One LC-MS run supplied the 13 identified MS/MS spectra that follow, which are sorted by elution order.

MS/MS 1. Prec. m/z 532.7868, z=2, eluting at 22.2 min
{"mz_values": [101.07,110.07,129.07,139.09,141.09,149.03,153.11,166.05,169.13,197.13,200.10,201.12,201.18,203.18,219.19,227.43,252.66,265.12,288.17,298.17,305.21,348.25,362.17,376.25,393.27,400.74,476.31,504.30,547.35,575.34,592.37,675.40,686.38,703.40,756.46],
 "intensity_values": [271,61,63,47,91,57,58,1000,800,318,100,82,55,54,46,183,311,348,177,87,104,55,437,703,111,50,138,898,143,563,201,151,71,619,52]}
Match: (itraq8)-AQAQPVM(ox) [almost certain]
Formula: C38[13C]7H77N12[15N]O14S
Explained intensity: 81%
Bonds covered: 6 of 6
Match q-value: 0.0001
Protein: ATP synthase subunit b (ATP5PB, A0A8C2PBB6)
Observed mass: 1063.559 Da
Residues the ladder does not order: none
What each peak is: y_1 at 166.05 | b_2 at 504.30 | int. PV-CO at 169.13 | b_1 at 376.25 | b_4 at 703.40 | b_3 at 575.34 | y_3 at 362.17 | y_2 at 265.12 | int. PV at 197.13 | immonium Q at 101.07 | a_4 at 675.40 | a_3 at 547.35 | a_2 at 476.31 | intact tag at 305.21 | int. QA at 200.10 | y_3-CH4SO at 298.17 | y_2-CH4SO at 201.12 | b_4-NH3 at 686.38 | a_1 at 348.25

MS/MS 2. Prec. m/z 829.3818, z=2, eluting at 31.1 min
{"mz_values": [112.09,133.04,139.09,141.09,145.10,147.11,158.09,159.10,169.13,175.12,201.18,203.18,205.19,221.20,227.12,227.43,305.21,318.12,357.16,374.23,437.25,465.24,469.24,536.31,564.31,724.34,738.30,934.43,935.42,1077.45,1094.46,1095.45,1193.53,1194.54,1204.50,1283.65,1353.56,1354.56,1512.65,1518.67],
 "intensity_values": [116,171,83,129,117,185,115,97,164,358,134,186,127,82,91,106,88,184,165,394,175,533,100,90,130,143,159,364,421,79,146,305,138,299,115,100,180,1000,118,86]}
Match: (itraq8)-C(cam)VC(cam)PVSNAMC(cam)R [almost certain]
Formula: C58[13C]7H112N21[15N]O20S4
Explained intensity: 46%
Bonds covered: 5 of 10
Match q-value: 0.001
Protein: EGF-containing fibulin-like extracellular matrix protein 1 (EFEMP1, A0A452FHB5)
Observed mass: 1656.749 Da
Residues the ladder does not order: P4-V5, S6-C10
What each peak is: b_1 at 465.24 | y_8 13C at 935.42 | y_8 at 934.43 | y_1 at 175.12 | y_2-NH3 at 318.12 | a_1 at 437.25 | immonium C(cam) at 133.04 | int. VC(cam)P at 357.16 | y_6 at 738.30 | y_9 at 1094.46 | b_3 at 724.34 | y_10 at 1193.53 | b_2 at 564.31 | immonium R-NH3 at 112.09 | y_1-NH3 at 158.09 | int. PVSNA at 469.24 | a_2 at 536.31 | intact tag at 305.21

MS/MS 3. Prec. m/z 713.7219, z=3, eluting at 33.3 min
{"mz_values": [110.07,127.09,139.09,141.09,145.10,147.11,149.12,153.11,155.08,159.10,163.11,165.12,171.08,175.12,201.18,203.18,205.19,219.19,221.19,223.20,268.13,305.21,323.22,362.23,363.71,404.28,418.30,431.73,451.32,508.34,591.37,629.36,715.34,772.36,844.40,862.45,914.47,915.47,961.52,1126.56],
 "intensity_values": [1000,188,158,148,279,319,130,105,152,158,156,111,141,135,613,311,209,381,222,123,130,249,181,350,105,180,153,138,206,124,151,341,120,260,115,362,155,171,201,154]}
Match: (itraq8)-ISENNVIIC(cam)HM(ox)GK(itraq8) [highly likely]
Formula: C77[13C]14H155N25[15N]2O27S2
Explained intensity: 28%
Bonds covered: 5 of 12
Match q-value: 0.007
Protein: Sushi domain-containing protein (A0A452DLP5)
Observed mass: 2138.144 Da
Residues the ladder does not order: S2-N5, I7-M11
What each peak is: immonium H at 110.07 | b_5 at 862.45 | intact tag at 305.21 | y_1 at 451.32 | b_6 at 961.52 | b_1 at 418.30 | y_3-CH4SO at 591.37 | y_2 at 508.34

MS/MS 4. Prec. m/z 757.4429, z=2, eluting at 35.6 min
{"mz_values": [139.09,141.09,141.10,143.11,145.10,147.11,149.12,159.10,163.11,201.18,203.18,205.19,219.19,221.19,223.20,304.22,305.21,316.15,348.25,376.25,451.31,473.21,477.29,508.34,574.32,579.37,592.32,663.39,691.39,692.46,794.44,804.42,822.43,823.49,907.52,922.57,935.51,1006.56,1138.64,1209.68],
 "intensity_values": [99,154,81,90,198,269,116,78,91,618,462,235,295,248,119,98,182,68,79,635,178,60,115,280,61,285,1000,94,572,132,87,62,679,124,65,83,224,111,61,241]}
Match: (itraq8)-ATDVMIAGK(itraq8) [almost certain]
Formula: C52[13C]14H116N16[15N]2O19S
Explained intensity: 59%
Bonds covered: 8 of 8
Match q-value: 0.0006
Observed mass: 1512.871 Da
Residues the ladder does not order: none
What each peak is: b_3 at 592.32 | b_5 at 822.43 | b_1 at 376.25 | b_4 at 691.39 | y_3 at 579.37 | y_2 at 508.34 | b_6 at 935.51 | intact tag at 305.21 | y_1 at 451.31 | y_4 at 692.46 | y_5 at 823.49 | b_2 at 477.29 | b_7 at 1006.56 | a_4 at 663.39 | a_5 at 794.44 | y_6 at 922.57 | a_1 at 348.25 | int. TDV at 316.15 | a_6 at 907.52 | b_5-H2O at 804.42 | b_3-H2O at 574.32 | y_8 at 1138.64

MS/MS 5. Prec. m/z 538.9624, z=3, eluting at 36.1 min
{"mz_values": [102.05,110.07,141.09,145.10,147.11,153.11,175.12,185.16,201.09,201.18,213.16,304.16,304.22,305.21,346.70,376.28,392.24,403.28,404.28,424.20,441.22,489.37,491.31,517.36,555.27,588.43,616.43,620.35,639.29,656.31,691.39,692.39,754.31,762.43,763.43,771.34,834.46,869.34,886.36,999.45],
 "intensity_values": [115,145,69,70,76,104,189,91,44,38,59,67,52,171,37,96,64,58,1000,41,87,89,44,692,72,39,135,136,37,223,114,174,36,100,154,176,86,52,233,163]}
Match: (itraq8)-VLVLDDTNHER [almost certain]
Formula: C62[13C]7H115N20[15N]O23
Explained intensity: 71%
Bonds covered: 10 of 10
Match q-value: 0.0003
Protein: 2',3'-cyclic-nucleotide 3'-phosphodiesterase (CNP, A0A452DTT0)
Observed mass: 1613.865 Da
Residues the ladder does not order: none
What each peak is: b_1 at 404.28 | b_2 at 517.36 | y_7 at 886.36 | y_5 at 656.31 | y_1 at 175.12 | y_6 at 771.34 | y_8 at 999.45 | immonium H at 110.07 | b_3 at 616.43 | immonium E at 102.05 | a_1 at 376.28 | int. LV-CO at 185.16 | a_2 at 489.37 | y_3 at 441.22 | y_4 at 555.27 | y_2 at 304.16 | int. LV at 213.16 | y_7-NH3 at 869.34 | y_3-NH3 at 424.20 | a_3 at 588.43 | y_5-NH3 at 639.29 | y_6-NH3 at 754.31

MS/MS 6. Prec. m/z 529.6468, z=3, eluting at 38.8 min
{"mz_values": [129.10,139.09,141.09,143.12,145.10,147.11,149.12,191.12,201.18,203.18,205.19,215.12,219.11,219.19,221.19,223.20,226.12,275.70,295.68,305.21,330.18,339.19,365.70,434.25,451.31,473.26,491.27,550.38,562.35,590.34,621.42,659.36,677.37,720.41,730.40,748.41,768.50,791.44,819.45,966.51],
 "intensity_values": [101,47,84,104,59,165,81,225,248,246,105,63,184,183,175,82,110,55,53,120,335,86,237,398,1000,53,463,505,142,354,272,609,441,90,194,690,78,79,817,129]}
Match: (itraq8)-EGVSAAFAVK(itraq8) [almost certain]
Formula: C58[13C]14H119N17[15N]2O20
Explained intensity: 71%
Bonds covered: 9 of 9
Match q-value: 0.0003
Observed mass: 1585.919 Da
Residues the ladder does not order: none
What each peak is: y_1 at 451.31 | b_6 at 819.45 | b_5 at 748.41 | b_4-H2O at 659.36 | y_2 at 550.38 | b_2 at 491.27 | b_4 at 677.37 | b_1 at 434.25 | b_3 at 590.34 | y_3 at 621.42 | int. AF-CO at 191.12 | b_5-H2O at 730.40 | int. AF at 219.11 | a_3 at 562.35 | b_7 at 966.51 | intact tag at 305.21 | a_5 at 720.41 | y_2²⁺ at 275.70 | b_2-H2O at 473.26

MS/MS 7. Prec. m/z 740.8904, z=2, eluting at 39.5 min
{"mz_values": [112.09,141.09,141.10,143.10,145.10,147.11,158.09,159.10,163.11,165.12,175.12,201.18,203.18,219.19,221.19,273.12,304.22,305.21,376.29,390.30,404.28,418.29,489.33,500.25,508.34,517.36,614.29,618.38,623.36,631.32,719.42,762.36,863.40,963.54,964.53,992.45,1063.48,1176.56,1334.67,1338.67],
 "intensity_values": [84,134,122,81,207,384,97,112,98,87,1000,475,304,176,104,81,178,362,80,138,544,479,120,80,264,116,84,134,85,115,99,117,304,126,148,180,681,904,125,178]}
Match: (itraq8)-LAETMNNIDR [almost certain]
Formula: C54[13C]7H105N18[15N]O21S
Explained intensity: 41%
Bonds covered: 6 of 9
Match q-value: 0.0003
Observed mass: 1479.766 Da
Residues the ladder does not order: N6-D9
What each peak is: y_1 at 175.12 | y_9 at 1063.48 | b_1 at 418.29 | y_7 at 863.40 | y_8 at 992.45 | a_1 at 390.30 | b_3 at 618.38 | b_2 at 489.33 | y_6 at 762.36 | y_5 at 631.32 | b_4 at 719.42 | y_1-NH3 at 158.09 | y_5-NH3 at 614.29 | immonium R-NH3 at 112.09 | y_2-NH3 at 273.12 | y_4-NH3 at 500.25

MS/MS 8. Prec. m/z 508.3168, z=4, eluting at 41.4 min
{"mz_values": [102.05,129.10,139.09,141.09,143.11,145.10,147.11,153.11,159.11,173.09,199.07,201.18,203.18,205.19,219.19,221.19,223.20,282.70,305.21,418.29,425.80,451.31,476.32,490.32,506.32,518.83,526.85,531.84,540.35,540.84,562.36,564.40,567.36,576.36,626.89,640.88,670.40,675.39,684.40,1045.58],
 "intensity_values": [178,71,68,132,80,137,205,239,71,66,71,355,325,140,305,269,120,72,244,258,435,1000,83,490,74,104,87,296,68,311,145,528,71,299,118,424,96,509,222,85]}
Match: (itraq8)-LK(itraq8)ETAESVLK(itraq8) [almost certain]
Formula: C70[13C]21H160N21[15N]3O26
Explained intensity: 61%
Bonds covered: 9 of 9
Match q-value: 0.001
Observed mass: 2029.238 Da
Residues the ladder does not order: none
What each peak is: y_1 at 451.31 | y_2 at 564.40 | b_7-H2O²⁺ at 675.39 | b_3²⁺ at 490.32 | b_2²⁺ at 425.80 | b_6²⁺ at 640.88 | b_4²⁺ at 540.84 | b_5²⁺ at 576.36 | b_4-H2O²⁺ at 531.84 | b_1 at 418.29 | intact tag at 305.21 | b_7²⁺ at 684.40 | immonium E at 102.05 | y_2²⁺ at 282.70 | b_5-H2O²⁺ at 567.36 | int. TA at 173.09

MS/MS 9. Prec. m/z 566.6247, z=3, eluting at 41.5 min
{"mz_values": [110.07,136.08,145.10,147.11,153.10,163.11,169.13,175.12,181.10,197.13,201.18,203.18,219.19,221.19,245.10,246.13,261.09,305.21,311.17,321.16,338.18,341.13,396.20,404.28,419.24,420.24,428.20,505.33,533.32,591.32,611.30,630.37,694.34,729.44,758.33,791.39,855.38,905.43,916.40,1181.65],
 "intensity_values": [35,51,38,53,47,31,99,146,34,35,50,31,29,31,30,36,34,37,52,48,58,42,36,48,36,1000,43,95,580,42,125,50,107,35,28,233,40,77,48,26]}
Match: (itraq8)-DIPVNPM(ox)C(cam)IYR [almost certain]
Formula: C67[13C]7H120N19[15N]O21S2
Explained intensity: 81%
Bonds covered: 9 of 10
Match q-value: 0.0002
Observed mass: 1696.852 Da
Residues the ladder does not order: C8-I9
What each peak is: b_1 at 420.24 | b_2 at 533.32 | y_6-CH4SO at 791.39 | y_1 at 175.12 | y_4 at 611.30 | y_5-CH4SO at 694.34 | int. PV-CO at 169.13 | a_2 at 505.33 | y_7-CH4SO at 905.43 | y_2 at 338.18 | int. PVN at 311.17 | immonium Y at 136.08 | b_3 at 630.37 | y_2-NH3 at 321.16 | y_6²⁺ at 428.20 | y_6 at 855.38 | intact tag at 305.21 | y_6-CH4SO²⁺ at 396.20 | int. PV at 197.13 | b_4 at 729.44 | int. PM(ox) at 245.10 | y_5 at 758.33

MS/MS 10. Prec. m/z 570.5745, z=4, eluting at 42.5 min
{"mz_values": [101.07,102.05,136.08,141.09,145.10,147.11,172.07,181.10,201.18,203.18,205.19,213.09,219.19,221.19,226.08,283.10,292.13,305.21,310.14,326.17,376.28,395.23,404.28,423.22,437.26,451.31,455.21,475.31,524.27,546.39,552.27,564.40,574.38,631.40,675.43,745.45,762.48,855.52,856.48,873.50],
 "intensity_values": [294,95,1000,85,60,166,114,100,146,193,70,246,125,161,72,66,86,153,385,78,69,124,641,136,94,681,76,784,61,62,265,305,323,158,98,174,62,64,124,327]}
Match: (itraq8)-VAVGNQPPDIEYQIK(itraq8) [almost certain]
Formula: C89[13C]14H167N25[15N]2O30
Explained intensity: 79%
Bonds covered: 9 of 14
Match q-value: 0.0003
Observed mass: 2278.269 Da
Residues the ladder does not order: P7-E11, Y12-Q13
What each peak is: immonium Y at 136.08 | b_2 at 475.31 | y_1 at 451.31 | b_1 at 404.28 | int. PPD at 310.14 | b_6 at 873.50 | b_3 at 574.38 | y_2 at 564.40 | immonium Q at 101.07 | int. PPDIE at 552.27 | int. PD at 213.09 | b_5 at 745.45 | b_4 at 631.40 | int. PPDI at 423.22 | b_6-NH3 at 856.48 | int. GN at 172.07 | y_3-NH3 at 675.43 | immonium E at 102.05 | int. YQ at 292.13 | int. PDI at 326.17 | int. PDIE at 455.21 | a_1 at 376.28 | y_4 at 855.52 | a_3 at 546.39

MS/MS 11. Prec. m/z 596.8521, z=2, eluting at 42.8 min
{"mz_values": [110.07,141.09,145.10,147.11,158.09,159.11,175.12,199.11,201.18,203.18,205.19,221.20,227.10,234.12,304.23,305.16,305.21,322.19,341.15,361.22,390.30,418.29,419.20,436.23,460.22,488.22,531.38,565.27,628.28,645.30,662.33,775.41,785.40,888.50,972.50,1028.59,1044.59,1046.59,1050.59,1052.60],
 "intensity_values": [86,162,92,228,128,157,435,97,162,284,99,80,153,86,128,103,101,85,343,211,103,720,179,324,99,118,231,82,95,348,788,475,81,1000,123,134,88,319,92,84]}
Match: (itraq8)-LLPENFR [highly likely]
Formula: C48[13C]7H89N14[15N]O14
Explained intensity: 53%
Bonds covered: 6 of 6
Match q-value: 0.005
Observed mass: 1191.690 Da
Residues the ladder does not order: none
What each peak is: y_5 at 662.33 | b_1 at 418.29 | y_6 at 775.41 | y_1 at 175.12 | y_5-NH3 at 645.30 | int. PEN at 341.15 | y_3 at 436.23 | b_2 at 531.38 | y_3-NH3 at 419.20 | int. PE at 227.10 | y_1-NH3 at 158.09 | int. PENF at 488.22 | y_2-NH3 at 305.16 | int. PE-CO at 199.11 | y_2 at 322.19 | y_4 at 565.27

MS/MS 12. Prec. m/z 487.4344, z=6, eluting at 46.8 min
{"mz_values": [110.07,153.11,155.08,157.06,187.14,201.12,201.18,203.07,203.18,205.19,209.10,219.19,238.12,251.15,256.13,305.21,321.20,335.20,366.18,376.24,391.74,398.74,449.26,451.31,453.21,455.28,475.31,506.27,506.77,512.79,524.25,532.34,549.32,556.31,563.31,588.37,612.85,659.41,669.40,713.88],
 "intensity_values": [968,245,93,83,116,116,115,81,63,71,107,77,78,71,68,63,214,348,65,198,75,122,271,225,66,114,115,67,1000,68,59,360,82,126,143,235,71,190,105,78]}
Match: (itraq8)-AVGHLDDLPGTLSDLSDLHAHK(itraq8) [almost certain]
Formula: C114[13C]14H207N35[15N]2O40
Explained intensity: 82%
Bonds covered: 17 of 21
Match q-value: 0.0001
Observed mass: 2918.563 Da
Residues the ladder does not order: P9-L12, S13-D14
What each peak is: b_7²⁺ at 506.77 | immonium H at 110.07 | b_3 at 532.34 | b_4²⁺ at 335.20 | b_6²⁺ at 449.26 | y_2 at 588.37 | y_1 at 451.31 | b_1 at 376.24 | y_3 at 659.41 | b_8²⁺ at 563.31 | y_7²⁺ at 556.31 | y_4²⁺ at 398.74 | int. LS at 201.12 | b_2 at 475.31 | y_5²⁺ at 455.28 | int. HA at 209.10 | b_4 at 669.40 | int. PG at 155.08 | int. SD at 203.07 | int. PGT-H2O at 238.12 | y_10²⁺ at 713.88 | b_5²⁺ at 391.74 | y_8²⁺ at 612.85 | int. HL at 251.15 | int. PGT at 256.13 | y_6²⁺ at 512.79 | int. SDLH at 453.21 | intact tag at 305.21

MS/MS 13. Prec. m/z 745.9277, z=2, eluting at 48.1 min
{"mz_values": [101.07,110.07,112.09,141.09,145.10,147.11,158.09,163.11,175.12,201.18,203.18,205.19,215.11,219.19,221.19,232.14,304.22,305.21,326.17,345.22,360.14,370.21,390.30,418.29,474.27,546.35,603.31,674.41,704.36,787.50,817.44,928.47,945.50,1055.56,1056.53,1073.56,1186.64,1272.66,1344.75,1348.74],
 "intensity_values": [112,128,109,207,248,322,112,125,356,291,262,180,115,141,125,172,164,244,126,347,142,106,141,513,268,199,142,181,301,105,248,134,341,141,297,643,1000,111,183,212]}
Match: (itraq8)-IQQLTEEIGR [almost certain]
Formula: C57[13C]7H111N18[15N]O21
Explained intensity: 53%
Bonds covered: 9 of 9
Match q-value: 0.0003
Protein: Nucleoprotein TPR (TPR, A0A452EKT5)
Observed mass: 1489.841 Da
Residues the ladder does not order: none
What each peak is: y_9 at 1073.56 | b_1 at 418.29 | y_1 at 175.12 | y_3 at 345.22 | y_8 at 945.50 | y_6 at 704.36 | y_9-NH3 at 1056.53 | y_4 at 474.27 | y_7 at 817.44 | b_2 at 546.35 | b_3 at 674.41 | y_2 at 232.14 | int. TEE at 360.14 | y_5 at 603.31 | y_8-NH3 at 928.47 | y_2-NH3 at 215.11 | immonium Q at 101.07 | y_1-NH3 at 158.09 | immonium R-NH3 at 112.09 | int. QQL at 370.21 | b_4 at 787.50

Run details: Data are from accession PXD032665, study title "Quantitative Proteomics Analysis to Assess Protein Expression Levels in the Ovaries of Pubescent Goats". Species: Capra hircus. The sample: strain: Anhui white goat; material: ovary; itraq mix: prepubertal and pubertal ovaries. Proteins were digested with trypsin. Source instrument: Q Exactive HF.